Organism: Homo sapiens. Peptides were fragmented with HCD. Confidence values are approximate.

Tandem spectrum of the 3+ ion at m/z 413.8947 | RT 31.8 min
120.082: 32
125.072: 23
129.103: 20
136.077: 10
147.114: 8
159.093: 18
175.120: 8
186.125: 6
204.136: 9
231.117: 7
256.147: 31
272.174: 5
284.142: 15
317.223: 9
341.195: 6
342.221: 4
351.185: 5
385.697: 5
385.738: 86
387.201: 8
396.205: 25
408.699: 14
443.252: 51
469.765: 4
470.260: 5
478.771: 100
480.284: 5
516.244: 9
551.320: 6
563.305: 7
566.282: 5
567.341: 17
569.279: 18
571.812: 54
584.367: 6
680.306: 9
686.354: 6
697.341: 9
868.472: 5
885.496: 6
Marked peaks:
- 159.093: imm W
- 175.120: y1+
- 256.147: a2+
- 272.174: y2+
- 284.142: b2+
- 342.221: y6++
- 385.738: y7++
- 443.252: y8++
- 469.765: y9-H2O++
- 470.260: y9-NH3++
- 478.771: y9++
- 567.341: y5-NH3+
- 571.812: y10++
- 584.367: y5+
- 868.472: y8-NH3+
- 885.496: y8+
Putative peptide: PWADSVGVRPR
Estimated probability: 99%
Also possible: none close
Chemical formula: C55H86N18O15
Bonds covered: 8 of 10
Protein: Thyrotropin-releasing hormone-degrading ectoenzyme (TRHDE, Q9UKU6)
Species: Homo sapiens
Stretches of unproven order: G7-R9